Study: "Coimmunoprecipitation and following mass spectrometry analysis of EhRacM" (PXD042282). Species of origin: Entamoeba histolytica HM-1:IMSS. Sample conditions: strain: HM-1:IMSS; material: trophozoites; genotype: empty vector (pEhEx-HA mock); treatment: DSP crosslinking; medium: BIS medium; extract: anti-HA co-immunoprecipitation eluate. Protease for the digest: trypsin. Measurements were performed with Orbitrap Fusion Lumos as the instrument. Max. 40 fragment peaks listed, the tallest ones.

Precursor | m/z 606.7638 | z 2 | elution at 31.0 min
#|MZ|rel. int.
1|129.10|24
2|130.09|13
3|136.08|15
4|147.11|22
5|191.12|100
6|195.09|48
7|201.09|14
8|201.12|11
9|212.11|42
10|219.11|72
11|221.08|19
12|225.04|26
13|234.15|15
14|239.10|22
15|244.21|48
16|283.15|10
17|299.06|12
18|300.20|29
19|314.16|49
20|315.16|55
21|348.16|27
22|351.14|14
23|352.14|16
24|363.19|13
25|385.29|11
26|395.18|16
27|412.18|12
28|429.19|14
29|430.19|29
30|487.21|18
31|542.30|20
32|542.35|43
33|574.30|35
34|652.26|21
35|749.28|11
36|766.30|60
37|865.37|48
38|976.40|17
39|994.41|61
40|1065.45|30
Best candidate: FAEVNC[+57.0215]EESK
Reliability: almost certain
Lower-ranked matches: n/a
Modifications: carbamidomethylation on C6; Monoisotopic mass: 1211.5129 Da; Precursor error: +0.2 ppm; Cleavages seen: 8 of 9; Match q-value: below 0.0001; Protein: protein disulfide-isomerase (EHI_110350, C4LU87); Position in protein: 80-89; Neutral mass: 1211.513 Da
Fragment annotation:
147.11	y1
234.15	y2
363.19	y3
652.26	y5
766.30	y6
865.37	y7
994.41	y8
1065.45	y9
219.11	b2
348.16	b3
129.10	y1-H2O
130.09	y1-NH3
749.28	y6-NH3
976.40	y8-H2O
191.12	a2
201.09	internal AE